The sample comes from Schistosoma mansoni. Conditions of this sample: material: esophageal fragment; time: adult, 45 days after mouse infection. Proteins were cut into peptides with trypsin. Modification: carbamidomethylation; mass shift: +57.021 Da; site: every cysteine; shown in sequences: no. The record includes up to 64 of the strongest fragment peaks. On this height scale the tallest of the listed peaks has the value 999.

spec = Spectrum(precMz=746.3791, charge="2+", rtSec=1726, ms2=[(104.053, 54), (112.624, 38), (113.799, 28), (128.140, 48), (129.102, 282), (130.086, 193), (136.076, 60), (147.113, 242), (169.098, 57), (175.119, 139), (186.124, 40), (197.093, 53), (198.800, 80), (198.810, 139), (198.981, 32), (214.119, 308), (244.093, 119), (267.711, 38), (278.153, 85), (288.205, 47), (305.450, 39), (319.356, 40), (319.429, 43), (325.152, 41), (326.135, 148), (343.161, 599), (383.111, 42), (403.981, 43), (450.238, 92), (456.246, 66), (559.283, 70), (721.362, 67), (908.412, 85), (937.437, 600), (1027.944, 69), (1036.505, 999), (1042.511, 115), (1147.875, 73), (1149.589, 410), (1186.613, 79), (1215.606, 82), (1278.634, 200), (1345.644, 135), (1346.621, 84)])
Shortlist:
* VNEIVSERDTAMK (high, 99%)
Molecular formula: C61H106N18O23S
Share of listed intensity explained: 77%
Bond coverage: 8 of 12
Observed mass: 1490.744 Da
Order not fixed by the main ion series: V1-N2, S6-E7, R8-D9, T10-A11
Explained peaks:
- y9, 1036.51
- y8, 937.44
- b3, 343.16
- y10, 1149.59
- b2, 214.12
- y1-H2O, 129.10
- y1, 147.11
- y11, 1278.63
- y1-NH3, 130.09
- b3-NH3, 326.14
- b12, 1345.64
- int(NE), 244.09
- b9, 1042.51
- y4, 450.24
- y2, 278.15
- y6, 721.36
- b4, 456.25
- immonium M, 104.05
- b2-NH3, 197.09
- b3-H2O, 325.15
- a2, 186.12